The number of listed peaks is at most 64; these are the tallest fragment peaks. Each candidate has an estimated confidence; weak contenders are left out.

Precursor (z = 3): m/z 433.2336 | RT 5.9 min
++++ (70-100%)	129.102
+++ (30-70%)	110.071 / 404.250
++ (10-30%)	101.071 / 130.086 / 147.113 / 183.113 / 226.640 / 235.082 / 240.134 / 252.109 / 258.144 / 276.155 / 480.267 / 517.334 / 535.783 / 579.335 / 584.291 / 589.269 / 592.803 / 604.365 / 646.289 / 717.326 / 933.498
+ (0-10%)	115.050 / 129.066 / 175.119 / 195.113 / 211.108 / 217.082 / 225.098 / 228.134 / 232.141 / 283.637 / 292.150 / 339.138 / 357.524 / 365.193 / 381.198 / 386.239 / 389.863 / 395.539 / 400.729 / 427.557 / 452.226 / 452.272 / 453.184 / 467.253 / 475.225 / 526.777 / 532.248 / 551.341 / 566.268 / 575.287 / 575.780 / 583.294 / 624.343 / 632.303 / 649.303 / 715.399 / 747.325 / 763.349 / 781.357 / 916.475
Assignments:
147.113,y1 +K
276.155,y2 +E
404.250,y3 +K
517.334,y4 +I
604.365,y5 +S
933.498,y8 +SNQ
467.253,y8++
535.783,y9++ +H
357.524,y9+++
592.803,y10++ +N
395.539,y10+++
228.134,b2 +IN
365.193,b3 +H
452.226,b4 +S
566.268,b5 +N
283.637,b5++
781.357,b7 +QS
129.102,y1-H2O
130.086,y1-NH3
258.144,y2-H2O
386.239,y3-H2O
715.399,y6-NH3
916.475,y8-NH3
526.777,y9-H2O++
584.291,y10-NH3++
211.108,b2-NH3
763.349,b7-H2O
427.557,parent-NH3+++
225.098,int. HS
252.109,int. NH
339.138,int. NHS
453.184,int. NHSN
101.071,imm. Q
110.071,imm. H
Interpretation: INHSNQSIKEK - 99%
Modified residues: none; Formula: C54H92N18O19; Calculated monoisotopic mass: 1296.6786 Da; Precursor error: +0.3 ppm; Intensity explained: 66%; Backbone bonds with an ion: 10 of 10; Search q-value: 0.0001; Protein's organism: Homo sapiens
Further peaks fit a co-eluting peptide: RHSVVAGGGGGEGR [z=3] - y1 175.119, y2 232.141, b3 381.198, y5 475.225, b4 480.267, y6 532.248, b5 579.335, y7 589.269, y8 646.289, y9 717.326

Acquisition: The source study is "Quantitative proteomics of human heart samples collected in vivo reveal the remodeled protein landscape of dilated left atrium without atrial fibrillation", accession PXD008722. Taxonomy: Homo sapiens. The protease used was trypsin. Precursors were fragmented using HCD; instrument: Q Exactive.